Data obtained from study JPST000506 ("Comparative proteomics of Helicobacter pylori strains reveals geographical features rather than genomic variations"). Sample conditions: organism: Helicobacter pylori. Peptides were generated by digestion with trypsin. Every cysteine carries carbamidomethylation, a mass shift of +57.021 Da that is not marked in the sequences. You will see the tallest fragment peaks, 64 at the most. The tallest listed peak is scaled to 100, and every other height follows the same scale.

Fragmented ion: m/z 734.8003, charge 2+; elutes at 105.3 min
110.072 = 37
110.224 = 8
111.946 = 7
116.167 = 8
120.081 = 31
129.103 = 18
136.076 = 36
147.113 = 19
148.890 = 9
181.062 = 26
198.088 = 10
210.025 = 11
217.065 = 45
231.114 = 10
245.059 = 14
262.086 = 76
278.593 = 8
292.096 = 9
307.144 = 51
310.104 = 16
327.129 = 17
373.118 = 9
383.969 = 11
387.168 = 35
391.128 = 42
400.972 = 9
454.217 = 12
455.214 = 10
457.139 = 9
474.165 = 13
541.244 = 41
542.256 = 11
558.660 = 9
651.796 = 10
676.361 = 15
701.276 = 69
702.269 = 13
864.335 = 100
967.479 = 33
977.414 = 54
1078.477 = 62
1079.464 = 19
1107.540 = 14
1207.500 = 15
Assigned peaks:
m/z 147.113: y1
m/z 307.144: y2
m/z 454.217: y3
m/z 541.244: y4
m/z 701.276: y5
m/z 864.335: y6
m/z 977.414: y7
m/z 1078.477: y8
m/z 1207.500: y9
m/z 262.086: b2
m/z 391.128: b3
m/z 129.103: y1-H2O
m/z 198.088: b2-CH4SO
m/z 245.059: b2-NH3
m/z 327.129: b3-CH4SO
m/z 373.118: b3-H2O
m/z 474.165: b4-H2O
m/z 120.081: imm. F
m/z 136.076: imm. Y
Proposed peptides:
1. M(+15.99)NETLYCSFCK (confidence 0.99)
PTMs: oxidation on M1
Monoisotopic mass: 1467.5833 Da
Precursor mass error: +1.9 ppm
Bond coverage: 9 of 10
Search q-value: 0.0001
From protein: ATP-dependent Clp protease ATP-binding subunit ClpX (clpX, O25926)
Position in protein: 1-11
Precursor neutral mass: 1467.586 Da
Residues the ladder does not order: M1-N2